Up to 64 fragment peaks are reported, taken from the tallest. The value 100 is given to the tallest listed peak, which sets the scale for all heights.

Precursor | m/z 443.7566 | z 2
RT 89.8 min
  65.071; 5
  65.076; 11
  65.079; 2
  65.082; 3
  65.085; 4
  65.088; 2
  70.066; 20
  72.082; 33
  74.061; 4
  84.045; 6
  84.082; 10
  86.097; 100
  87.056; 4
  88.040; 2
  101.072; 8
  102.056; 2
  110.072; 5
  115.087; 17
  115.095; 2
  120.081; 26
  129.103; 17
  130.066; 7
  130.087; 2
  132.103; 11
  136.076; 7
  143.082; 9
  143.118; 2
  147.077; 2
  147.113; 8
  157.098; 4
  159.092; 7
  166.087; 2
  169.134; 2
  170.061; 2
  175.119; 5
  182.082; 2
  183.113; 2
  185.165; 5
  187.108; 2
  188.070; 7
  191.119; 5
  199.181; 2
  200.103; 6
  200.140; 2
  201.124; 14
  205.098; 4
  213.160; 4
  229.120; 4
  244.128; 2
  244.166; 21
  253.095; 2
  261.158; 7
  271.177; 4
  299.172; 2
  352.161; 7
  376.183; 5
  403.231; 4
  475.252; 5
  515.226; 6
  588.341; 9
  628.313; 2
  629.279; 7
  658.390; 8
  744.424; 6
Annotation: y1 +K (147.11) | y2 +N (261.16) | y3 +D (376.18) | y4 +V (475.25) | y5 +L (588.34) | y7 +GV (744.42) | b1 +[Carbamyl]-V (143.08) | b2 +G (200.10) | b3 +V (299.17) | y1-H2O (129.10) | y1-NH3 (130.09) | y2-NH3 (244.13) | a1 (115.09) | a3 (271.18) | internal GV (157.10) | internal VL-CO (185.17) | internal VL (213.16) | imm V (72.08) | imm K-NH3 (84.08) | imm L/I (86.10) | imm N (87.06) | imm D (88.04)
Top hit: [Carbamyl]-VGVLVDNK (prob. 90%)
Theoretical neutral mass: 885.4920 Da
Share of listed intensity explained: 51%
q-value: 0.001
From protein: Vitellogenin (NEMVEDRAFT_v1g205229, A7S177)
Organism: Nematostella vectensis
Order not shown by the fragments: none

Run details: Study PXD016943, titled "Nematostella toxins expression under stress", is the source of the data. Sample source (organism): Nematostella vectensis. Conditions of this sample: material: whole polyps (3 females pooled); strain: North Carolina population; treatment: control (20 °C, normal conditions). Proteins were digested with trypsin. Instrument: Q Exactive, HCD.